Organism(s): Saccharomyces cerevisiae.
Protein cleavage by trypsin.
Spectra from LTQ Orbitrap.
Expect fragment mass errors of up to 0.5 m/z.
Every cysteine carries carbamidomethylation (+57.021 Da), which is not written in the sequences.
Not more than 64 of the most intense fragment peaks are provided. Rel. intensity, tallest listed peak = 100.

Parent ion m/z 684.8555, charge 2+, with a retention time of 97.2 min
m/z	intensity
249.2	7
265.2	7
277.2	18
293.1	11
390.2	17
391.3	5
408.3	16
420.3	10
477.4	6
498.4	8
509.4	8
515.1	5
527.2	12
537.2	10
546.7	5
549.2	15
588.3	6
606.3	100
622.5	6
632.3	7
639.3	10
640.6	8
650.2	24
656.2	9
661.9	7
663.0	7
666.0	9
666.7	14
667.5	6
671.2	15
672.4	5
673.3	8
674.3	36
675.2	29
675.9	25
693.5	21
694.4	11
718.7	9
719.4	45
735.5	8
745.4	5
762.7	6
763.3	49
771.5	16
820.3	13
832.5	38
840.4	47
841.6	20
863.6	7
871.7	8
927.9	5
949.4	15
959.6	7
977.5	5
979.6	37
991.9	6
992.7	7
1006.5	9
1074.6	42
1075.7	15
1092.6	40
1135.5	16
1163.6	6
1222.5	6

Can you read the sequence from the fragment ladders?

With m/z 684.8555 and charge 2+, the precursor has a neutral mass of 1367.696 Da.

We read the y series from the C-terminus, starting from water plus a proton (19.018):
y ion 420.3: +401.3 = an open gap
y ion 549.2: +128.9 = E
y ion 606.3: +57.1 = G
y ion 719.4: +113.1 = L/I
y ion 832.5: +113.1 = L/I
y ion 979.6: +147.1 = F
y ion 1092.6: +113.0 = L/I
Taking the last y ion from MH+ leaves 276.1 = a gap (could be E + F, or E + M(+15.99), or L/I + Y, in either order)

b ladder as read from the N-terminus, with a proton (1.007) as the base:
b2 277.2: +276.2 = a gap (could be E + F, or E + M(+15.99), or L/I + Y, in either order)
b3 390.2: +113.0 = L/I
b4 537.2: +147.0 = F
b5 650.2: +113.0 = L/I
b6 763.3: +113.1 = L/I
b7 820.3: +57.0 = G
b8 949.4: +129.1 = E
b9 1006.5: +57.1 = G
b10 1135.5: +129.0 = E
b11 1222.5: +87.0 = S
Remaining mass between the last b ion and MH+ - H2O: 128.2 = K/Q

Putting the steps together: <gap 276.2>LFLLGEGES(K/Q). This is not a full sequence. L stands for leucine or isoleucine, which have the same mass.

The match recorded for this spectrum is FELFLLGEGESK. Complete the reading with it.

FE accounts for the 276.2 gap (calc. 276.111).
The peptide's calculated mass is 1367.697 Da.

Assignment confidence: near certain
Identified fragments:
y6: 606.3
b6: 763.3
y7: 719.4
y10: 1092.6
y8: 832.5
y9: 979.6
p-H2O^2: 675.9
b5: 650.2
b2: 277.2
b3: 390.2
b10: 1135.5
b8: 949.4
y5: 549.2
b7: 820.3
b4: 537.2
y4: 420.3
b9: 1006.5
a6: 735.5
a4: 509.4
b5-H2O: 632.3
a2: 249.2
a5: 622.5
y6-H2O: 588.3
b11: 1222.5
b6-H2O: 745.4
y10^2: 546.7
b3 iso1: 391.3